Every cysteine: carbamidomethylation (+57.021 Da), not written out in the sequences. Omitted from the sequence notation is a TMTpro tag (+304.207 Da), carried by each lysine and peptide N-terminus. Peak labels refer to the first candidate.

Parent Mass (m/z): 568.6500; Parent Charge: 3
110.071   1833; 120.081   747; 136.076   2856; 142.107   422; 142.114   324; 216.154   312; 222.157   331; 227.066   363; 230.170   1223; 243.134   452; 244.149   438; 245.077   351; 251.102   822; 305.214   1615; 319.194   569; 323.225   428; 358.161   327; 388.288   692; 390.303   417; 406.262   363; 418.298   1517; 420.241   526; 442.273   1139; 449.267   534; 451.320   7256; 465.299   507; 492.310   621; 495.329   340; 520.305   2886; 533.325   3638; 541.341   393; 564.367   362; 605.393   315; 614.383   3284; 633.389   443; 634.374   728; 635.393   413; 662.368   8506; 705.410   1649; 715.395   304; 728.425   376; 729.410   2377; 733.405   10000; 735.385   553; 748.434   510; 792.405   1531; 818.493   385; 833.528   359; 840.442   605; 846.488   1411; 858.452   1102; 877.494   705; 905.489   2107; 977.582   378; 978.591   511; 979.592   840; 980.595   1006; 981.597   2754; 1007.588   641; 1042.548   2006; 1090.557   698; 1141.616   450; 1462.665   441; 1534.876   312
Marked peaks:
451.32,y1 +K
614.38,y2 +Y
729.41,y3 +D
858.45,y4 +E
418.30,b1 +L
533.33,b2 +D
662.37,b3 +E
733.41,b4 +A
846.49,b5 +L
1090.56,b7 +ED
840.44,y4-H2O
715.40,b4-H2O
390.30,a1
634.37,a3
705.41,a4
818.49,a5
227.07,int DE-H2O
243.13,int LE
245.08,int DE
358.16,int LED
136.08,Imm-Y
305.21,intact tag
Putative IDs:
1. LDEALEDYK, 0.99
PTMs: only the fixed ones | Elemental formula: C64[13C]14H124N12[15N]4O25 | Observed mass: 1702.928 Da

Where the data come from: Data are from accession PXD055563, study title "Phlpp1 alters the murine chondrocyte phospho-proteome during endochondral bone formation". Sample source (organism): Mus musculus. Conditions of this sample: material: chondrocytes; extract: total protein (unenriched); fraction: 08. Protein digestion was performed with trypsin. Note that the instrument was Orbitrap Fusion Lumos.